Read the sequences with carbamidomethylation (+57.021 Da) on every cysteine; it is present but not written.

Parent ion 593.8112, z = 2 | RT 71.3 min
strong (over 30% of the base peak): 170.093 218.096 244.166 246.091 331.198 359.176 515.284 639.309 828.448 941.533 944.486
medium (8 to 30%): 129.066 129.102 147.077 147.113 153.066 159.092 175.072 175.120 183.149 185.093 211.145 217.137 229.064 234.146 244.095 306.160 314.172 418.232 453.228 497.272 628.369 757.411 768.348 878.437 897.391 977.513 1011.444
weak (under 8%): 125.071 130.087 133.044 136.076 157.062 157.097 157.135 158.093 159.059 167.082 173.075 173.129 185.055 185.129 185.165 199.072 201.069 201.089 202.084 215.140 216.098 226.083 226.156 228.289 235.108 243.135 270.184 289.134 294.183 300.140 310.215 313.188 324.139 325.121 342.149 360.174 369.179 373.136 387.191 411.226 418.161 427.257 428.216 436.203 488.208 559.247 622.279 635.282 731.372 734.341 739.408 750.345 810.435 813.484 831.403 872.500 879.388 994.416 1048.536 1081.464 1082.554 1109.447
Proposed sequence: NMIAELPSPSK (high, 99%)
Precursor mass error: +1.3 ppm; Explained intensity: 54%; Bonds covered: 9 of 10; Protein match: E1 ubiquitin-activating enzyme (A0A8R2AJ07); Organism: Bombyx mori
Matched peaks:
* 218.096 = a2
* 515.284 = y5
* 828.448 = y8
* 246.091 = b2
* 331.198 = y3
* 941.533 = y9
* 359.176 = b3
* 628.369 = y6
* 211.145 = int(LP)
* 757.411 = y7
* 129.102 = y1-H2O
* 147.113 = y1
* 314.172 = y3-NH3
* 183.149 = int(LP-CO)
* 497.272 = y5-H2O
* 418.232 = y4
* 229.064 = b2-NH3
* 185.093 = int(PS)
* 234.146 = y2
* 185.129 = int(IA)
* 130.087 = y1-NH3
* 313.188 = y3-H2O
* 369.179 = int(PSPS)
* 342.149 = b3-NH3
* 201.089 = int(AE)
* 157.135 = int(IA-CO)
* 167.082 = int(PS-H2O)
* 810.435 = y8-H2O
* 157.097 = int(PS-CO)
* 427.257 = int(IAEL)
* 215.140 = int(EL-CO)
* 411.226 = int(AELP)
* 243.135 = int(EL)
Further peaks fit a co-eluting peptide: SSNEEWFMR, 2+, precursor 593.25. Ions: b2 175.072, y1 175.120, y2 306.160, b4 418.161, y3 453.228, y4 639.309, y5 768.348, y6 897.391, y7 1011.444

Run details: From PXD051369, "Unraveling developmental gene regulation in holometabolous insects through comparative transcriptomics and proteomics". Organism(s): Bombyx mori. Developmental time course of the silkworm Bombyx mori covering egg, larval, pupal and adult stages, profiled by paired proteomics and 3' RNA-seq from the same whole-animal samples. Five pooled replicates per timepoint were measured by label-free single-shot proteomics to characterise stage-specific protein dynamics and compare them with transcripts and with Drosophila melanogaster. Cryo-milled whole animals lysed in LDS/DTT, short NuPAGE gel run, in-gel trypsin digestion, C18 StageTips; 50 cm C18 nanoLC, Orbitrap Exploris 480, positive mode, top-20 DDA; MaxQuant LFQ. Conditions of this sample: material: whole animal; time: pupa, day 3 post-pupation; stage: pupa. Enzymatic digestion was performed using trypsin. MS/MS on Orbitrap Exploris 480, fragmentation by HCD.